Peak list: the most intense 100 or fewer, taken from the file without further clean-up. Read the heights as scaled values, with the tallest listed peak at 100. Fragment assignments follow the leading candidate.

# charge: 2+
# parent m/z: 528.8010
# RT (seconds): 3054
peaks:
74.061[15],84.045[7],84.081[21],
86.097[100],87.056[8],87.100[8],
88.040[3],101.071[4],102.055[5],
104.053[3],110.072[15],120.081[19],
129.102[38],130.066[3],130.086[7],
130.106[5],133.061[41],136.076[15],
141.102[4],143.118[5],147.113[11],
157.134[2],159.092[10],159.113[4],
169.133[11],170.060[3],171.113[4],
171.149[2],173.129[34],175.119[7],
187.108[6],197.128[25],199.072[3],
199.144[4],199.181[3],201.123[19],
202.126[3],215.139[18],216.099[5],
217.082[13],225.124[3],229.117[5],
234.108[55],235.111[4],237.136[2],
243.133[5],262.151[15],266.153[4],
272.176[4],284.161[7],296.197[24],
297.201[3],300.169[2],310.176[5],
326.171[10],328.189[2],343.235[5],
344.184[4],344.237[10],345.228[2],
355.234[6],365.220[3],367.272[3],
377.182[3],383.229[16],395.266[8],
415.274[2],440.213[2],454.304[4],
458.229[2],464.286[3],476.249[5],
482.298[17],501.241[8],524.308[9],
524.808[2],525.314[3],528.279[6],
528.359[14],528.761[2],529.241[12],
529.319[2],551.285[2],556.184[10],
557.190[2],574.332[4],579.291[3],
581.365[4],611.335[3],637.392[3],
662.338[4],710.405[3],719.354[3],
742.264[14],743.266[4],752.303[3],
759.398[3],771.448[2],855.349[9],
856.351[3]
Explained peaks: y1 +N 133.061 | y2 +T 234.108 | b2 +VS 187.108 | b3 +P 284.161 | b4 +V 383.229 | b5 +V 482.298 | b6 +V 581.365 | b7 +E 710.405 | y2-H2O 216.099 | y2-NH3 217.082 | y4-H2O 458.229 | b3-H2O 266.153 | b4-H2O 365.220 | b5-H2O 464.286 | a2 159.113 | a4 355.234 | a5 454.304 | internal PVV 296.197 | internal VVE-H2O 310.176 | internal EIT-H2O 326.171 | internal VVE 328.189 | internal EIT 344.184 | internal PVVV 395.266 | internal PVVVE 524.308 | internal PVVVEI 637.392 | imm. T 74.061 | imm. E-H2O 84.045 | imm. L/I 86.097 | imm. N 87.056 | imm. E 102.055 | imm. L/I isotope 87.100 | y2 isotope 235.111 | internal PVV isotope 297.201 | internal PVVVE isotope 525.314
Sequences that fit:
- VSPVVVEITN | 0.99
PTMs: none
Monoisotopic mass: 1055.5863 Da
Mass error: +1.1 ppm
Explained intensity: 46%
Cleavages seen: 8 of 9
Measured neutral mass: 1055.587 Da
Stretches of unproven order: V1-S2

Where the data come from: The sample comes from Maribacter sp. MAR_2009_72. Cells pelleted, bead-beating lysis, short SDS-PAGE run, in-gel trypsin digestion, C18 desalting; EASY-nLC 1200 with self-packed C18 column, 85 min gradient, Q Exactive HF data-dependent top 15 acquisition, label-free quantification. Experimental condition: strain: MAR_2009_72 (DSM 29384); material: cells; medium: HaHa_100V with 0.3 g/L casamino acids; treatment: galactose; dose: 2 g/L; time: harvest at OD600 0.25. Protein cleavage by trypsin. Acquisition details: instrument Q Exactive HF, fragmentation HCD.